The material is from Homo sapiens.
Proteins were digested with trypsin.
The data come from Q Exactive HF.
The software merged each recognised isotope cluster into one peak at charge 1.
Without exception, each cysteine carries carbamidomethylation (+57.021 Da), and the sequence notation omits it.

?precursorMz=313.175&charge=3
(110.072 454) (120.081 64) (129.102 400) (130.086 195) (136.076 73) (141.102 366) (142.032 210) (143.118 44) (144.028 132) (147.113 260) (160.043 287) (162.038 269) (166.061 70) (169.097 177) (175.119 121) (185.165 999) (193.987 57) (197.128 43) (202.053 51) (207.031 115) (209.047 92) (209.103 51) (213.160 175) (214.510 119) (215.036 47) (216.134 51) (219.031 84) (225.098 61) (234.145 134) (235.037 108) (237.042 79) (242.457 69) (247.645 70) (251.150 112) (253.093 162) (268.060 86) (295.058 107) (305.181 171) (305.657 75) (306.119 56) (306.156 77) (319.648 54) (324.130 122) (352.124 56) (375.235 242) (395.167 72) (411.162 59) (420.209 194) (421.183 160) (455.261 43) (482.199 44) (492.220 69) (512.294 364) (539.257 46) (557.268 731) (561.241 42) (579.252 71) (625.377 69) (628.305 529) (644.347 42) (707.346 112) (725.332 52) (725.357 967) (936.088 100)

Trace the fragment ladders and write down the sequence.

The precursor sits at m/z 313.175 with charge 3+, so the neutral mass is 936.503 Da.

y ladder from the C-terminus, baseline water + proton = 19.018:
y1 147.113: +128.095 = K
y2 234.145: +87.032 = S
y3 305.181: +71.036 = A
y4 420.209: +115.028 = D
y5 557.268: +137.059 = H
y6 628.305: +71.037 = A
y7 725.357: +97.052 = P
Subtracting the last y ion from MH+: 212.15 = a gap consistent with L/I + V

Sequence with mass gaps: [212.15]PAHDASK.

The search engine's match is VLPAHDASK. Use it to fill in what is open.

212.15 Da is VL, whose residues add up to 212.152.
The peptide's calculated mass is 936.503 Da.

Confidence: 0.99
Annotated peaks: imm. H 110.07 | y1-H2O 129.10 | y1-NH3 130.09 | int PA-CO 141.10 | y1 147.11 | int PA 169.10 | a2 185.17 | int AH 209.10 | b2 213.16 | y2-H2O 216.13 | int HD-CO 225.10 | y2 234.15 | y7+++ 242.46 | int HD 253.09 | y3 305.18 | int PAH 306.16 | int AHD 324.13 | int AHDA 395.17 | int HDAS 411.16 | y4 420.21 | int PAHD 421.18 | int PAHDA 492.22 | y5-H2O 539.26 | y5 557.27 | int PAHDAS 579.25 | y6 628.31 | y7-H2O 707.35 | y7 725.36